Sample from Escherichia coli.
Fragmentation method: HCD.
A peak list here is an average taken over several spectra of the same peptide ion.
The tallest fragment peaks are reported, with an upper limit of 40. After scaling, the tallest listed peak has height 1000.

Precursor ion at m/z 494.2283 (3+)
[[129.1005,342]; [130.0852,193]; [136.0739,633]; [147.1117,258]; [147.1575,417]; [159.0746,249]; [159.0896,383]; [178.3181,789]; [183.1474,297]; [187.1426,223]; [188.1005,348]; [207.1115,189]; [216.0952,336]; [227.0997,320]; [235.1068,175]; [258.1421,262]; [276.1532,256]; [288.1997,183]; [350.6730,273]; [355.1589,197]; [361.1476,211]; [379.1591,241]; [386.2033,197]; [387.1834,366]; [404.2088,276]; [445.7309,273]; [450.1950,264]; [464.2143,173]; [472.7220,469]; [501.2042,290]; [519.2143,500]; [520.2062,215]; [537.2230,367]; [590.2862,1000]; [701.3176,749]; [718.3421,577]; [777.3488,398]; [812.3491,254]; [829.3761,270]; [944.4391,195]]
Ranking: {"NTYASPEQWQEK": "very high, 99%"}
PTMs: none; Elemental formula: C65H93N17O23; Matched intensity: 77%; Cleavages seen: 9 of 11; From protein: Phosphoenolpyruvate carboxykinase (ATP) (pckA, P22259); Species: Escherichia coli
Fragment ions: 129.1005 [y1-H2O]; 130.0852 [y1-NH3]; 136.0739 [Imm-Y]; 147.1117 [y1]; 159.0746 [internal AS]; 159.0896 [Imm-W]; 188.1005 [a2]; 207.1115 [internal YA-CO]; 216.0952 [b2]; 227.0997 [internal PE]; 235.1068 [internal YA]; 258.1421 [y2-H2O]; 276.1532 [y2]; 350.6730 [y5-H2O(2+)]; 355.1589 [internal PEQ]; 361.1476 [b3-H2O]; 379.1591 [b3]; 386.2033 [y3-H2O]; 387.1834 [y3-NH3]; 404.2088 [y3]; 450.1950 [b4]; 464.2143 [y7-NH3(2+)]; 472.7220 [y7(2+)]; 519.2143 [b5-H2O]; 520.2062 [b5-NH3]; 537.2230 [b5]; 590.2862 [y4]; 701.3176 [y5-NH3]; 718.3421 [y5]; 829.3761 [y6-H2O]; 944.4391 [y7]